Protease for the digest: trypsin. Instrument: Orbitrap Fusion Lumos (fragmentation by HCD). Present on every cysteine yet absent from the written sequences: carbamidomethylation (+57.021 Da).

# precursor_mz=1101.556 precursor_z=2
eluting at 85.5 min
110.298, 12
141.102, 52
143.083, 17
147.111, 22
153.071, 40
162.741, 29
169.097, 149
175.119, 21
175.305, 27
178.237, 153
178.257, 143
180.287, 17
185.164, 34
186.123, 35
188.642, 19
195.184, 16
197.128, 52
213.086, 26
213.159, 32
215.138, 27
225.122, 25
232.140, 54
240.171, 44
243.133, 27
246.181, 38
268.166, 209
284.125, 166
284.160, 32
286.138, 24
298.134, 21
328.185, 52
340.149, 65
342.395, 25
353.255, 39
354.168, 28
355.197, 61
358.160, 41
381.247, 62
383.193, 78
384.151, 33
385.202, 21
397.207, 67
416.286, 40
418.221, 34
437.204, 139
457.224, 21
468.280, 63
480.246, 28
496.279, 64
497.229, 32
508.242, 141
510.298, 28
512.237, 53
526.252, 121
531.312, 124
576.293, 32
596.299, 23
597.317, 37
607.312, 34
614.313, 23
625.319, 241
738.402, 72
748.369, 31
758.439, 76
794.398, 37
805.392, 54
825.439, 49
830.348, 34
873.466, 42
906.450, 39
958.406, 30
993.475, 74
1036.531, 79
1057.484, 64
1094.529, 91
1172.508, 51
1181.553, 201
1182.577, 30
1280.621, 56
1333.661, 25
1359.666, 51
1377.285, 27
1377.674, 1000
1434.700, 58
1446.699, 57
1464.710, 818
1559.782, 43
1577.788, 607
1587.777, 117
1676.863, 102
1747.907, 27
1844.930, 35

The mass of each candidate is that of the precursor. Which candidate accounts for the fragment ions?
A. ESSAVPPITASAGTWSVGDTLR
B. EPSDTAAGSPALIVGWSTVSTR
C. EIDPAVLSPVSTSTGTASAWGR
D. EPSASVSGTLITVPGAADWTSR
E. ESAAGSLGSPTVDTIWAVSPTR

Candidate C.

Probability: 99%
Interpreted peaks: 141.102 is internal PA-CO, 169.097 is internal PA, 175.119 is y1, 197.128 is internal PV, 213.086 is internal DP, 215.138 is a2, 225.122 is b2-H2O, 232.140 is y2, 243.133 is b2, 268.166 is internal PAV, 284.125 is internal DPA, 284.160 is internal SPV, 340.149 is b3-H2O, 358.160 is b3, 381.247 is internal PAVL, 383.193 is internal DPAV, 397.207 is internal IDPA, 418.221 is y3, 437.204 is b4-H2O, 468.280 is internal PAVLS, 508.242 is b5-H2O, 526.252 is b5, 576.293 is y5, 607.312 is b6-H2O, 625.319 is b6, 738.402 is b7, 748.369 is y7, 805.392 is y8, 825.439 is b8, 906.450 is y9, 993.475 is y10, 1094.529 is y11, 1181.553 is y12, 1280.621 is y13, 1359.666 is y14-H2O, 1377.674 is y14, 1446.699 is y15-H2O, 1464.710 is y15, 1559.782 is y16-H2O, 1577.788 is y16, 1676.863 is y17, 1747.907 is y18, 1844.930 is y19
Likely interfering peptide: IVDAGGTPGPNWYDGAVDGLVK, charge 2, m/z 1101.05; its peaks: 147.111 is y1, 213.159 is b2, 246.181 is y2, 328.185 is b3, 416.286 is y4, 531.312 is y5, 614.313 is b7, 758.439 is y8, 873.466 is y9, 1036.531 is y10, 1587.777 is y15